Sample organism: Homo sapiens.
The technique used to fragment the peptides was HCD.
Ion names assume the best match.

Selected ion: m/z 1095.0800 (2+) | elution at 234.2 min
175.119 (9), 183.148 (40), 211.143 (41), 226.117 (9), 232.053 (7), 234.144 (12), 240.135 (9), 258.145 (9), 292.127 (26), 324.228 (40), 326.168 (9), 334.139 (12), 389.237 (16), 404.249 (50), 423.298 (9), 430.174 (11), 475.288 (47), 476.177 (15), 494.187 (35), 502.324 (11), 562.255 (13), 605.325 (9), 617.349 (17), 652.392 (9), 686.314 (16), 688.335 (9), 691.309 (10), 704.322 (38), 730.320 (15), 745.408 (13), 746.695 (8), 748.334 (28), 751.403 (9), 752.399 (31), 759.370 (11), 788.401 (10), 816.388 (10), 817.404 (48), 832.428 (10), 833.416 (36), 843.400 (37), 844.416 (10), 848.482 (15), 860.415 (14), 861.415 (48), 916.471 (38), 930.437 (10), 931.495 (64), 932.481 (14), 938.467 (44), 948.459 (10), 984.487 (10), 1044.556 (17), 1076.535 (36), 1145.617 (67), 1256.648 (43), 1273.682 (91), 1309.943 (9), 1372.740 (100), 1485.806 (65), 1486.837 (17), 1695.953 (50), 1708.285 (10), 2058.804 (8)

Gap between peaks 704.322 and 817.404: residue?
That is a gap of 113.082, so it matches leucine or isoleucine (L/I) (residue mass 113.084).

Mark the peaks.
1372.740	y11+
1273.682	y10+
1145.617	y9+
1485.806	y12+
931.495	y7+
1695.953	y14+
817.404	b8+
1256.648	y10-NH3+
211.143	internal-PI
324.228	internal-PIL
183.148	internal-PI-CO
704.322	b7+
916.471	b9+
494.187	b5+
292.127	b3+
617.349	y5+
686.314	b7-H2O+
389.237	y3+
476.177	b5-H2O+
848.482	y14++
745.408	y6+
430.174	internal-WQD
502.324	y4+
423.298	internal-PILV
258.145	y2-H2O+
326.168	internal-DPI

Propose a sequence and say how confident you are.
AGYSDPILVQTLWQDIIEK
Estimated probability: 0.99
Alternatives: n/a

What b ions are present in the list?
b3, b5, b7, b8 and b9.

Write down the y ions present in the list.
y3, y4, y5, y6, y7, y9, y10, y11, y12 and y14.

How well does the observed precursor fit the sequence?
Using the theoretical m/z of 1095.0781, one obtains an error of +1.8 ppm.

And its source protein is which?
Nuclear pore complex protein Nup155 (NUP155, O75694), residues 1209 to 1227.